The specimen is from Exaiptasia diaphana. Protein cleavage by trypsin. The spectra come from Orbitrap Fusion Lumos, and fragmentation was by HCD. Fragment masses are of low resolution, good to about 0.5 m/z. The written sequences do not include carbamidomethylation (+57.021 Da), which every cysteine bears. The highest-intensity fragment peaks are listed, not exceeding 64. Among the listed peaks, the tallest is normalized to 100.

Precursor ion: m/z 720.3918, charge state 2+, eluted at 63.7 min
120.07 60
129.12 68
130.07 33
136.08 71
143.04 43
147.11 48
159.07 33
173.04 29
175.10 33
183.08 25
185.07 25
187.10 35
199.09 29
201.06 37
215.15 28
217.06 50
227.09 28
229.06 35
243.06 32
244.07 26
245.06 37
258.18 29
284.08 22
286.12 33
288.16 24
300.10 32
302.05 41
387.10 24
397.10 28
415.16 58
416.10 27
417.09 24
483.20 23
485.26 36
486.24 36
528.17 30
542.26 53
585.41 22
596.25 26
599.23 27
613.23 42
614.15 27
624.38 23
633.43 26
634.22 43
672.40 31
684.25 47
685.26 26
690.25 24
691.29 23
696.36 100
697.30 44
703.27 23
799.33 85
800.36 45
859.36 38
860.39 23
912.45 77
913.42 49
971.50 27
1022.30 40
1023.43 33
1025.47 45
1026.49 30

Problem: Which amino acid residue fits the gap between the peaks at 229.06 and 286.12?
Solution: Delta = 57.06; match: glycine (G) (residue mass 57.02).

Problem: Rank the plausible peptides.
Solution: IDGELLDAAGPQLK
Probability correct: 99%

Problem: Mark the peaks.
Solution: 147.11: y_1 | 485.26: y_4 | 542.26: y_5 | 613.23: y_6 | 684.25: y_7 | 799.33: y_8 | 912.45: y_9 | 1025.47: y_10 | 229.06: b_2 | 286.12: b_3 | 415.16: b_4 | 528.17: b_5 | 596.25: y_6-NH3 | 397.10: b_4-H2O | 201.06: a_2 | 258.18: a_3 | 387.10: a_4 | 685.26: y_7 isotope | 800.36: y_8 isotope | 913.42: y_9 isotope | 1026.49: y_10 isotope

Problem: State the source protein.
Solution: Glyoxylate reductase/hydroxypyruvate reductase (A0A913XUT6), residues 57 to 70.

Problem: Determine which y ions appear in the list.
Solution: y1, y4, y5, y6, y7, y8, y9 and y10.